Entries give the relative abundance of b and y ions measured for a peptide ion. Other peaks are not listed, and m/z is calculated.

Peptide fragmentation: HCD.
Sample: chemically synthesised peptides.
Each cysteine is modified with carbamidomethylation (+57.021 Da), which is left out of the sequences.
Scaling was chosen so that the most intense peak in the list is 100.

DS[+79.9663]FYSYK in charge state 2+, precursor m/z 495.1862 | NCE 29
147.113 ... 34% = y1,
283.033 ... 6% = b2,
310.176 ... 25% = y2,
397.208 ... 43% = y3,
560.271 ... 100% = y4,
707.340 ... 18% = y5

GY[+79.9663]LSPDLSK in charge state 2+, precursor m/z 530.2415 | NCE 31
147.113 ... 6% = y1,
234.145 ... 16% = y2,
280.158 ... 1% = y5++,
301.058 ... 100% = b2,
347.229 ... 13% = y3,
414.142 ... 25% = b3,
462.256 ... 6% = y4,
501.174 ... 9% = b4,
559.309 ... 57% = y5,
646.341 ... 64% = y6,
713.254 ... 2% = b6,
759.425 ... 42% = y7

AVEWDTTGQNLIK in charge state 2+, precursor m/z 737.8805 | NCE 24
147.113 ... 34% = y1,
171.113 ... 89% = b2,
260.197 ... 21% = y2,
300.155 ... 68% = b3,
373.281 ... 7% = y3,
437.753 ... 2% = y8++,
486.235 ... 17% = b4,
487.324 ... 17% = y4,
495.267 ... 2% = y9++,
588.306 ... 22% = y10++,
601.262 ... 15% = b5,
615.382 ... 9% = y5,
652.828 ... 24% = y11++,
672.404 ... 64% = y6,
702.309 ... 8% = b6,
702.362 ... 3% = y12++,
773.452 ... 49% = y7,
803.357 ... 5% = b7,
860.378 ... 1% = b8,
874.499 ... 62% = y8,
988.437 ... 3% = b9,
989.526 ... 100% = y9,
1102.480 ... 2% = b10,
1175.605 ... 83% = y10,
1215.564 ... 7% = b11,
1304.648 ... 36% = y11,
1328.648 ... 5% = b12

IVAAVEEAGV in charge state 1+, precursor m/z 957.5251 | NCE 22
213.160 ... 2% = b2,
246.145 ... 3% = y3,
284.197 ... 4% = b3,
355.234 ... 30% = b4,
375.187 ... 3% = y4,
454.302 ... 41% = b5,
504.230 ... 18% = y5,
583.345 ... 38% = b6,
603.298 ... 11% = y6,
674.336 ... 9% = y7,
712.388 ... 72% = b7,
745.373 ... 14% = y8,
783.425 ... 100% = b8,
840.446 ... 41% = b9

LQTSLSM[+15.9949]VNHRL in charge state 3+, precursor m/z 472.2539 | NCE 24
242.150 ... 22% = b2,
288.203 ... 1% = y2,
343.198 ... 2% = b3,
425.262 ... 2% = y3,
436.724 ... 5% = y7++,
493.266 ... 5% = y8++,
536.782 ... 13% = y9++,
539.305 ... 5% = y4,
587.306 ... 100% = y10++,
638.373 ... 3% = y5,
642.330 ... 6% = b11++,
651.335 ... 15% = y11++,
872.441 ... 3% = y7

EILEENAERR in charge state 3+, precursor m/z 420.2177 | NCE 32
166.114 ... 3% = y2++,
175.119 ... 28% = y1,
243.134 ... 13% = b2,
266.154 ... 5% = y4++,
323.175 ... 21% = y5++,
331.220 ... 3% = y2,
387.696 ... 43% = y6++,
452.218 ... 96% = y7++,
485.261 ... 8% = b4,
508.760 ... 100% = y8++,
565.302 ... 6% = y9++

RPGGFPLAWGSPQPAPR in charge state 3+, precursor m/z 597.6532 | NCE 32
175.119 ... 8% = y1,
220.634 ... 7% = y4++,
272.172 ... 12% = y2,
306.666 ... 27% = b6++,
333.190 ... 30% = y6++,
343.209 ... 2% = y3,
363.208 ... 8% = b7++,
368.204 ... 3% = b4,
376.706 ... 2% = y7++,
398.727 ... 13% = b8++,
440.262 ... 75% = y4,
491.767 ... 8% = b9++,
515.273 ... 43% = b5,
520.277 ... 16% = b10++,
563.793 ... 2% = b11++,
568.320 ... 13% = y5,
665.373 ... 92% = y6,
725.409 ... 44% = b7,
752.405 ... 28% = y7,
796.446 ... 100% = b8,
809.426 ... 84% = y8,
982.526 ... 10% = b9,
995.506 ... 25% = y9,
1039.547 ... 10% = b10,
1066.543 ... 10% = y10,
1126.579 ... 17% = b11

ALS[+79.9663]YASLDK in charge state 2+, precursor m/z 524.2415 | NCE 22
147.113 ... 6% = y1,
185.128 ... 49% = b2,
262.140 ... 10% = y2,
352.127 ... 14% = b3,
375.224 ... 5% = y3,
432.181 ... 1% = y7++,
462.256 ... 19% = y4,
488.723 ... 22% = y8++,
533.293 ... 27% = y5,
586.227 ... 3% = b5,
696.356 ... 23% = y6,
863.355 ... 100% = y7,
901.370 ... 2% = b8,
976.439 ... 2% = y8

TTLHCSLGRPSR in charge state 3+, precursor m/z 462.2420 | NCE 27
203.103 ... 14% = b2,
286.667 ... 1% = y5++,
359.204 ... 4% = y3,
386.725 ... 6% = y7++,
453.246 ... 6% = b4,
466.740 ... 51% = y8++,
513.761 ... 2% = b9++,
535.270 ... 100% = y9++,
591.812 ... 95% = y10++,
642.336 ... 11% = y11++

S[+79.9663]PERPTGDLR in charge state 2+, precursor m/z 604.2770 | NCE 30
175.119 ... 5% = y1,
288.203 ... 100% = y2,
407.730 ... 6% = y7++,
472.251 ... 10% = y8++,
520.778 ... 52% = y9++,
550.202 ... 2% = b4,
658.352 ... 8% = y6,
920.351 ... 10% = b8

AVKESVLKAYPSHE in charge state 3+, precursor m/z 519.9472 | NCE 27
148.060 ... 5% = y1,
171.113 ... 24% = b2,
235.106 ... 6% = y4++,
285.119 ... 15% = y2,
299.208 ... 2% = b3,
372.151 ... 3% = y3,
416.203 ... 15% = y7++,
428.269 ... 6% = b8++,
463.787 ... 11% = b9++,
469.204 ... 51% = y4,
472.745 ... 7% = y8++,
515.282 ... 6% = b5,
522.280 ... 3% = y9++,
545.319 ... 8% = b10++,
565.796 ... 13% = y10++,
614.351 ... 13% = b6,
630.317 ... 30% = y11++,
632.267 ... 24% = y5,
637.361 ... 11% = b12++,
694.364 ... 100% = y12++,
703.305 ... 35% = y6,
705.891 ... 2% = b13++,
727.435 ... 18% = b7,
743.899 ... 6% = y13++,
831.400 ... 10% = y7,
855.530 ... 3% = b8,
944.484 ... 3% = y8,
1130.584 ... 2% = y10

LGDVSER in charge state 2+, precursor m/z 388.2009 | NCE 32
171.113 ... 10% = b2,
175.119 ... 18% = y1,
286.140 ... 10% = b3,
304.162 ... 2% = y2,
391.194 ... 20% = y3,
490.262 ... 48% = y4,
605.289 ... 33% = y5,
662.310 ... 100% = y6

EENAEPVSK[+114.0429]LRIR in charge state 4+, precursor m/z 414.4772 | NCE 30
175.119 ... 6% = y1,
259.092 ... 4% = b2,
288.203 ... 2% = y2,
361.565 ... 16% = y8+++,
373.135 ... 8% = b3,
400.267 ... 3% = y5++,
443.783 ... 60% = y6++,
444.173 ... 9% = b4,
493.317 ... 30% = y7++,
541.843 ... 100% = y8++,
573.215 ... 4% = b5,
886.558 ... 1% = y6